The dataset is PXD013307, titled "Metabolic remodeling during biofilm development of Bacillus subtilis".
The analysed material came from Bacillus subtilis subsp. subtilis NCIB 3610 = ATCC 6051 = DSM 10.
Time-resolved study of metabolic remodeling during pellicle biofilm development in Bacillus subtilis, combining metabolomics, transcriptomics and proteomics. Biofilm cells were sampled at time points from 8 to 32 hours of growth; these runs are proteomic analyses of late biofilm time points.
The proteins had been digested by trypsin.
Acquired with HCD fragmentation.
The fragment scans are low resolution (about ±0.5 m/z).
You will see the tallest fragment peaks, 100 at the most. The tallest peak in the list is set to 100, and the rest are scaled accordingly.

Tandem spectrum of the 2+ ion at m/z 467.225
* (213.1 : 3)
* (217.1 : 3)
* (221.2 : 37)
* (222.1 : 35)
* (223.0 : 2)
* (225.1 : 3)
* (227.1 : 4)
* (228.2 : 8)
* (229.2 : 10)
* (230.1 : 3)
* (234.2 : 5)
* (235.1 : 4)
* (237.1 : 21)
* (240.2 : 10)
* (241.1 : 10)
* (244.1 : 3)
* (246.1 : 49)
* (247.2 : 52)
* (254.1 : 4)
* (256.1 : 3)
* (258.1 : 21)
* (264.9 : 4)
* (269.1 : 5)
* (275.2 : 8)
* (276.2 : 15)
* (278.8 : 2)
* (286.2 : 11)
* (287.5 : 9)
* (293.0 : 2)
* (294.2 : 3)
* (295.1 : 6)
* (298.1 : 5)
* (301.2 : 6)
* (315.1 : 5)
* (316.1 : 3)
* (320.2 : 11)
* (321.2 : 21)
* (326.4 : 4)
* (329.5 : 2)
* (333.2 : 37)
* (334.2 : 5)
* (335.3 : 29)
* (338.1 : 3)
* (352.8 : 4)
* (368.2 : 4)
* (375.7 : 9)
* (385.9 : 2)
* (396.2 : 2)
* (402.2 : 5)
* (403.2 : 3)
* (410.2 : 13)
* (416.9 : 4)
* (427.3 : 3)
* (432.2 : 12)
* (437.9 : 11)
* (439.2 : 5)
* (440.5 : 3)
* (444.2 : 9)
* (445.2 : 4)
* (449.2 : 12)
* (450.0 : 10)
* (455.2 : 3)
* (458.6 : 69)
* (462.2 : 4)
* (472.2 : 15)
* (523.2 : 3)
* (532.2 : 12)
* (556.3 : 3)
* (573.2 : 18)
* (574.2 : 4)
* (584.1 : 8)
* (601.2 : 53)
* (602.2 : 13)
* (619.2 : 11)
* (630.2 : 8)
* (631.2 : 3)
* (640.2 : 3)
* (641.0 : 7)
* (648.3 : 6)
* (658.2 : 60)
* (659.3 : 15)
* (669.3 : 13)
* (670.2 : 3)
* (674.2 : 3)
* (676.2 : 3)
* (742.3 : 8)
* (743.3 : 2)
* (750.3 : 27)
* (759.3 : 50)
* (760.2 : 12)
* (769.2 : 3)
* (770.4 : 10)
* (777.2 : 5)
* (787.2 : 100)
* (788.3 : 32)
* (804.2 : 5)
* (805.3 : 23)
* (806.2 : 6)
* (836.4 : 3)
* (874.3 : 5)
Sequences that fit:
#1 REWEGEK | 99%
PTMs: none | Formula: C40H60N12O14 | Theoretical neutral mass: 932.4352 Da | Explained intensity: 34% | Backbone bonds with an ion: 6 of 6 | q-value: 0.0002 | Taxon: Bacillus subtilis | Neutral mass: 932.435 Da | Order not shown by the fragments: none
Peak identities:
- b6, 787.2
- b5, 658.2
- b4, 601.2
- y3, 333.2
- b6 13C, 788.3
- a2, 258.1
- b3, 472.2
- y2, 276.2
- b5 13C, 659.3
- b4 13C, 602.2
- b2, 286.2
- a3 or y4-H2O, 444.2
- y5-H2O or a5, 630.2
- y5, 648.3
- y6, 777.2
- y3-H2O, 315.1
- b2-NH3, 269.1
- y4, 462.2
- b3-NH3, 455.2